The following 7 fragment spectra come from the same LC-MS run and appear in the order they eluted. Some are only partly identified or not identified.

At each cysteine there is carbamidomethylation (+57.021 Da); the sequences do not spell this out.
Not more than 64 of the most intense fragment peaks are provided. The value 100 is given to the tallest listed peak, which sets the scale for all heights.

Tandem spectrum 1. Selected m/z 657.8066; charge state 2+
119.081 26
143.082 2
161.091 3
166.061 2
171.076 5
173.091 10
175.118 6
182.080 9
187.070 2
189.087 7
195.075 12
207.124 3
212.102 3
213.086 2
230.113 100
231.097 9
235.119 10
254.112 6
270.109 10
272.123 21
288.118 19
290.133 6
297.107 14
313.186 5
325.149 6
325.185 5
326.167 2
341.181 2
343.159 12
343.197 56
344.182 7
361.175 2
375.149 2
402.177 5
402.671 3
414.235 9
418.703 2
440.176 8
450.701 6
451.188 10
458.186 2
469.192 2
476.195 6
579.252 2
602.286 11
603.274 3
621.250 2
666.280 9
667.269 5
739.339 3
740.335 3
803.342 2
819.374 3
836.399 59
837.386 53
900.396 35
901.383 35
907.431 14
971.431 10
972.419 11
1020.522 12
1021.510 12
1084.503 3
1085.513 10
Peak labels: 175.118: y1; 212.102: b2-H2O; 213.086: b2-NH3; 230.113: b2; 313.186: internal QLA; 325.185: b3-H2O; 326.167: b3-NH3; 343.197: b3; 402.177: y6++; 414.235: b4; 418.703: y7-CH4SO++; 450.701: y7++; 451.188: internal PHSE; 579.252: y4; 602.286: y5-CH4SO; 666.280: y5; 803.342: y6; 836.399: y7-CH4SO; 900.396: y7; 907.431: y8-CH4SO; 971.431: y8; 1020.522: y9-CH4SO
Matches:
1) TQLAPHSEQM(ox)R at M+1 [0.30]
2) TQLAPHSEQ(deam)M(ox)R [0.10]

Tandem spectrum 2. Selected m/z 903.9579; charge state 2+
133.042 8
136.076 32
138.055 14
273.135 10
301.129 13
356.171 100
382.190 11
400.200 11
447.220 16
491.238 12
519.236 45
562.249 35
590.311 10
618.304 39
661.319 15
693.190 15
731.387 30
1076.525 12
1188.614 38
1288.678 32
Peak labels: 136.076: imm Y; 273.135: internal HY-CO; 301.129: internal HY; 356.171: b3; 400.200: internal HYV; 447.220: y4; 491.238: a4; 519.236: b4; 562.249: y5; 590.311: a5; 618.304: b5; 661.319: y6; 731.387: b6; 1076.525: y10; 1288.678: y12
Matches:
1) FAHYVITSQVVN(deam)NADK [0.85]

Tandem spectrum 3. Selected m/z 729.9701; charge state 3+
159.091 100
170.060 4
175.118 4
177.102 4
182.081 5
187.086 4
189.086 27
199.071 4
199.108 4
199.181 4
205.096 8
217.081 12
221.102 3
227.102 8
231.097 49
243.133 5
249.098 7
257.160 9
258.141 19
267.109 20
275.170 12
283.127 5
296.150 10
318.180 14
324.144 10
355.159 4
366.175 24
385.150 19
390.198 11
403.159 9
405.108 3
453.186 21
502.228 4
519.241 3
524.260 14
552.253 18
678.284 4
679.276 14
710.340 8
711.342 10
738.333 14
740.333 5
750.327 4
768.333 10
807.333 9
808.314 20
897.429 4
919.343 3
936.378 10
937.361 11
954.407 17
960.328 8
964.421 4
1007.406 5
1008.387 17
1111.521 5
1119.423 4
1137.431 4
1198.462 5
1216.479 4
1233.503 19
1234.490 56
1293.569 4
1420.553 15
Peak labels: 159.091: imm W; 187.086: y3-NH3++; 189.086: a2; 199.071: b2-H2O; 199.108: internal PE-CO; 217.081: b2; 227.102: internal PE; 249.098: internal EH-H2O; 257.160: y2-H2O; 258.141: y2-NH3; 267.109: internal EH; 275.170: y2; 296.150: internal HW-CO; 324.144: internal HW; 366.175: internal VEH; 385.150: b3-H2O; 390.198: y3; 403.159: b3; 405.108: internal CQ(deam)D; 453.186: internal EHW; 502.228: b4; 519.241: y4; 552.253: internal WVEH; 679.276: y5; 740.333: a6; 750.327: b6-H2O; 768.333: b6; 808.314: y6; 919.343: y7-H2O; 937.361: y7; 954.407: b7; 1008.387: y8; 1119.423: y9-H2O; 1137.431: y9; 1216.479: y10-H2O; 1234.490: y10; 1420.553: y11
Matches:
1) DTWVEHWPEAEECQ(deam)DQK [0.98]

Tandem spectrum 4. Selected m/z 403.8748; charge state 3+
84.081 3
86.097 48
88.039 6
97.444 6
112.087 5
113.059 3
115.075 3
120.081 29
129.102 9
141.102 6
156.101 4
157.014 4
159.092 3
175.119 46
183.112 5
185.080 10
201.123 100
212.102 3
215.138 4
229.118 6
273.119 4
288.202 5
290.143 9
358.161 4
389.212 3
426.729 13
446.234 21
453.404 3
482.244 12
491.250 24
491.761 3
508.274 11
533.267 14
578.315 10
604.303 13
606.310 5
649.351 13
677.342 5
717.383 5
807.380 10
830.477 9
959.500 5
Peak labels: 86.097: imm L/I; 88.039: a1; 112.087: imm R-NH3; 175.119: y1; 201.123: a2; 229.118: b2; 273.119: y2-NH3; 290.143: y2; 389.212: y3; 446.234: y4; 482.244: y9-H2O++; 491.250: y9++; 533.267: y5; 578.315: a5; 604.303: y6; 606.310: b5; 649.351: a6; 677.342: b6; 717.383: y7; 830.477: y8
Matches:
1) DLELLASGVDR with a sodium ion in place of a proton (+21.982 Da); the site is not settled [0.90]

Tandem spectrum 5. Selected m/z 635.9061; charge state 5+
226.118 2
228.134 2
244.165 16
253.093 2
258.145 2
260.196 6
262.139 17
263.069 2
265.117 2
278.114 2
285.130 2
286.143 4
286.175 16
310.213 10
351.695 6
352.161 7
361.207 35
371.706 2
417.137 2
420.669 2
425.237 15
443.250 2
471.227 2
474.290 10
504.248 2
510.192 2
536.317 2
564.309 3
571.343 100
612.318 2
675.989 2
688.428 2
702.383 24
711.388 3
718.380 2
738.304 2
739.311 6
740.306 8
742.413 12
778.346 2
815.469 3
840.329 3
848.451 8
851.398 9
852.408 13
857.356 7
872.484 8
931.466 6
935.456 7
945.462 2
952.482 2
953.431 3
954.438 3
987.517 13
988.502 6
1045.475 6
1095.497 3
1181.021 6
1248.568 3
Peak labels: 253.093: internal DH; 262.139: y2; 263.069: internal DM(ox); 265.117: internal YT; 286.175: y5++; 310.213: internal PIV; 351.695: y6++; 352.161: internal VDH; 361.207: y3; 425.237: internal PIVD; 474.290: y4; 510.192: internal HEQD; 536.317: a5; 564.309: b5; 571.343: y5; 702.383: y6; 711.388: b6; 815.469: y7; 872.484: y8; 931.466: b8; 987.517: y9; 1045.475: b18++; 1181.021: b21++
Matches:
1) VLVDHFGYTTDGKHEQDM(ox)VN(deam)GIMPIVDK [0.90]

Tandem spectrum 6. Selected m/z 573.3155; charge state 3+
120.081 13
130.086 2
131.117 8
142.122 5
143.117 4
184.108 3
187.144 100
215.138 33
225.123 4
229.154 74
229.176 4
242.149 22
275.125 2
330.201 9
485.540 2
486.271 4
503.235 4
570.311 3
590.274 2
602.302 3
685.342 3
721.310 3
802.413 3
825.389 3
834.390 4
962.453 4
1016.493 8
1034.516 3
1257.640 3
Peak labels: 187.144: a2; 215.138: b2; 229.154: y2; 242.149: internal LQ; 275.125: internal HH; 330.201: y3; 503.235: internal LDHH
Matches:
1) TILQMSLDHHIVTPL [0.60]

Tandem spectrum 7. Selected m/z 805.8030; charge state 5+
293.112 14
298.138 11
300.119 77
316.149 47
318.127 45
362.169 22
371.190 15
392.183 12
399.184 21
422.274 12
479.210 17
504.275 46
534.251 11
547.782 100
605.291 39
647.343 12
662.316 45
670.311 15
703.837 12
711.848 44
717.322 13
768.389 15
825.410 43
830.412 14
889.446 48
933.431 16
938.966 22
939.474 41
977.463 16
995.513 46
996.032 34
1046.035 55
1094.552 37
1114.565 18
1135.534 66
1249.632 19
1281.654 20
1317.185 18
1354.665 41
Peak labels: 293.112: internal EY; 298.138: internal ESV-H2O; 300.119: b3-H2O; 316.149: internal ESV; 318.127: b3; 399.184: b4-H2O; 479.210: internal SVEY; 504.275: y4; 547.782: y9++; 605.291: y10++; 662.316: y11++; 711.848: y12++; 768.389: y13++; 825.410: y14++; 889.446: y15++; 938.966: y16++; 939.474: b25+++; 995.513: y17++; 1046.035: y18++; 1094.552: y9; 1114.565: y19++
Matches:
1) TESVEYVDDNKLAGYLHTLVQNLVNN(deam)GYVRDETVR [0.90]

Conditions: Proteolysis: trypsin. Measured on Q Exactive Plus.